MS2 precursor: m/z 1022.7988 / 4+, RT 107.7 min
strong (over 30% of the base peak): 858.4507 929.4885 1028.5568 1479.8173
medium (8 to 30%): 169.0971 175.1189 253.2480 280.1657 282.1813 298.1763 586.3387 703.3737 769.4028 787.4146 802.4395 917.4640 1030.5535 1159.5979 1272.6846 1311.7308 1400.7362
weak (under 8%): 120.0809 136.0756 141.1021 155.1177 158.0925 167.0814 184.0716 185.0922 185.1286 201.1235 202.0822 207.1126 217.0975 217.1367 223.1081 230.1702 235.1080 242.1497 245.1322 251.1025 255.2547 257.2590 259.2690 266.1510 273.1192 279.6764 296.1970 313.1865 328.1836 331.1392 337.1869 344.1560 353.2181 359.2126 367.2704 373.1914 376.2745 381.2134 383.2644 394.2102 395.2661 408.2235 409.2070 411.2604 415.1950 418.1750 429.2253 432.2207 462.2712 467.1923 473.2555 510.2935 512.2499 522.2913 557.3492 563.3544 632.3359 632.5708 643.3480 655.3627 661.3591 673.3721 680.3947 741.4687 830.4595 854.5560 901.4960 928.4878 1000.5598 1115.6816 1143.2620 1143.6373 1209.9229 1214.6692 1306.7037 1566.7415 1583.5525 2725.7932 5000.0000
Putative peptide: [TMT6plex]-ENISNAAVMIQPSLISYSFNSLPAPALLDVASIAADR (confidence 0.99)
PTMs: a TMT 6/10/11-plex tag on the N-terminus; Calculated mass: 4087.1503 Da; Precursor mass error: +3.9 ppm; Matched intensity: 85%; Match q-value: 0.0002; Protein: Protein transport protein SEC23 (KIW84_052933, A0A9D4WRD7); Precursor neutral mass: 4087.166 Da; Residues the ladder does not order: P12-L22, P23-A24, S32-I33, A34-D36
Fragment annotation: 929.4885 = b7 | 858.4507 = b6 | 1479.8173 = y15 | 1028.5568 = b8 | 787.4146 = b5 | 802.4395 = y8 | 769.4028 = b5-H2O | 1159.5979 = b9 | 169.0971 = int. PA | 917.4640 = y9 | 586.3387 = b3 | 282.1813 = int. LPA | 175.1189 = y1 | 298.1763 = int. PSL | 1030.5535 = y10 | 703.3737 = y7 | 1311.7308 = y13 | 280.1657 = int. PSL-H2O | 1400.7362 = b11 | 1272.6846 = b10 | 510.2935 = int. PALLD | 185.0922 = int. PS | 337.1869 = int. PAPA | 328.1836 = int. LDV | 217.1367 = int. MI-CO | 167.0814 = int. PS-H2O | 673.3721 = b4 | 230.1702 = whole tag | 473.2555 = b2 | 120.0809 = Imm-F | 141.1021 = int. PA-CO | 359.2126 = b1 | 655.3627 = b4-H2O | 830.4595 = a6 | 202.0822 = int. SN | 632.3359 = y6 | 184.0716 = int. SN-H2O | 136.0756 = Imm-Y | 242.1497 = int. IQ | 432.2207 = y4 | 901.4960 = a7 | 411.2604 = int. PSLI | 201.1235 = int. IS | 395.2661 = int. PALL | 245.1322 = int. MI | 207.1126 = int. SF-CO | 235.1080 = int. SF | 1143.6373 = y11 | 273.1192 = y2-NH3 | 266.1510 = int. PAP | 353.2181 = int. APAL | 1214.6692 = y12 | 223.1081 = int. SY-CO | 344.1560 = y3-NH3 | 661.3591 = int. PSLISY | 1000.5598 = a8 | 251.1025 = int. SY | 563.3544 = int. PAPALL | 415.1950 = y4-NH3 | 185.1286 = int. AL | 373.1914 = int. MIQ | 217.0975 = int. SF-H2O | 158.0925 = y1-NH3

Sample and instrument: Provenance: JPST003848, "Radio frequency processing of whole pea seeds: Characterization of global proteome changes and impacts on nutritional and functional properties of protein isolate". The sample was taken from Lathyrus oleraceus subsp. oleraceus. Sample details: material: seed protein isolate. Digestion: trypsin. Instrument used: Q Exactive.